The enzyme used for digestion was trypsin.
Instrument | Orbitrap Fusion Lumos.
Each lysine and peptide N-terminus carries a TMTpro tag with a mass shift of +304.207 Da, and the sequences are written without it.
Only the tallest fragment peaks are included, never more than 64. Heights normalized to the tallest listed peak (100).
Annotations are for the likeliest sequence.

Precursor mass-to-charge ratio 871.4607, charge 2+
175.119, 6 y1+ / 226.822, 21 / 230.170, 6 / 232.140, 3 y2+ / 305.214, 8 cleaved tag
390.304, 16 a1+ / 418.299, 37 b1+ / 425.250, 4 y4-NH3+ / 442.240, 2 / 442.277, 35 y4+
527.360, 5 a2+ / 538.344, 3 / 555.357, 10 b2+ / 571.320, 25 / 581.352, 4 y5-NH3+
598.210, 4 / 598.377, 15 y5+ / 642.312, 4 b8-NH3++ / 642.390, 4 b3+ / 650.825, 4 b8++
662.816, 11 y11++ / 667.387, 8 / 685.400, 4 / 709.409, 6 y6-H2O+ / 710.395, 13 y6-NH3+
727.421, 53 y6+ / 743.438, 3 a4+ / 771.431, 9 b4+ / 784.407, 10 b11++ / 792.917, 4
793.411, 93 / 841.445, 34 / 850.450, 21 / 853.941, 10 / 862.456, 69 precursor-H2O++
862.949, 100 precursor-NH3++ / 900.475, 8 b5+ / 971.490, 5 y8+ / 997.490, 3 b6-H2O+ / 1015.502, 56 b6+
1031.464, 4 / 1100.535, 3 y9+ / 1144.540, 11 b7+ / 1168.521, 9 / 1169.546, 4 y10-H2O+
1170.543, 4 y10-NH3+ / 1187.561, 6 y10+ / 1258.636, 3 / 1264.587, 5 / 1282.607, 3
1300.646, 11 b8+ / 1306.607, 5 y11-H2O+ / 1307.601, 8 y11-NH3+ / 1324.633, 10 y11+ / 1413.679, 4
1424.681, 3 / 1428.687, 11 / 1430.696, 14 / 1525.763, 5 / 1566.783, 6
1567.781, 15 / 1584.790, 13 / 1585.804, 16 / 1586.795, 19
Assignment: IHSEEDERPIGR [almost certain, 99%]
Theoretical neutral mass: 1740.9080 Da; Explained intensity: 61%; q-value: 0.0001; Order not shown by the fragments: P9-I10